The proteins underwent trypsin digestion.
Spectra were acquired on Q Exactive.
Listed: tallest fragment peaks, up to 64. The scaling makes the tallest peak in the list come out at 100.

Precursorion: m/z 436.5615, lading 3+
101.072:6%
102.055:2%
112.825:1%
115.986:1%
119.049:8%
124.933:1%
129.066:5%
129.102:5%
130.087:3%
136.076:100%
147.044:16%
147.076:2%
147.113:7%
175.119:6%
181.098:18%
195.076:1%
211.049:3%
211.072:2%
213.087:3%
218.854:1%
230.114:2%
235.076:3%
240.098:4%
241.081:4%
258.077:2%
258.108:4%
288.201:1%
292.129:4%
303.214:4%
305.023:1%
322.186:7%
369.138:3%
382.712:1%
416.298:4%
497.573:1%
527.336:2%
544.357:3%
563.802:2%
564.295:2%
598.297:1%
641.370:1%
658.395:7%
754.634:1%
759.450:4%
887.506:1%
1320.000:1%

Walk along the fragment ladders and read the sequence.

For precursor m/z 436.5615 and charge 3+: neutral mass 1306.663 Da.

Reading from the C-terminal end, the y series starts at water plus a proton (19.018):
y1 147.113: +128.095 = K
y2 303.214: +156.101 = R
y3 416.298: +113.084 = L/I
y4 544.357: +128.059 = Q
y5 658.395: +114.038 = N
y6 759.450: +101.055 = T
y7 887.506: +128.056 = Q
Between the last y ion and the whole peptide (MH+): 420.16 = unidentified residues

These singly charged ions give only part of the sequence: (420.16 Da)QTNQLRK. L is written for L/I.

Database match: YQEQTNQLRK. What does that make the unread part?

- YQE: calculated 420.164, observed 420.16
Total: 1306.663 Da calculated, 1306.663 Da from the precursor.

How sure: confident
Explained peaks: 136.08 immonium Y, 658.40 y5, 147.11 y1, 101.07 immonium Q, 129.10 y1-H2O, 292.13 b2, 258.11 int(QE), 303.21 y2, 240.10 int(QE-H2O), 416.30 y3, 759.45 y6, 544.36 y4, 130.09 y1-NH3, 564.30 y9-NH3^2+, 563.80 y9-H2O^2+, 102.06 immonium E, 527.34 y4-NH3, 230.11 int(QT), 887.51 y7, 641.37 y5-NH3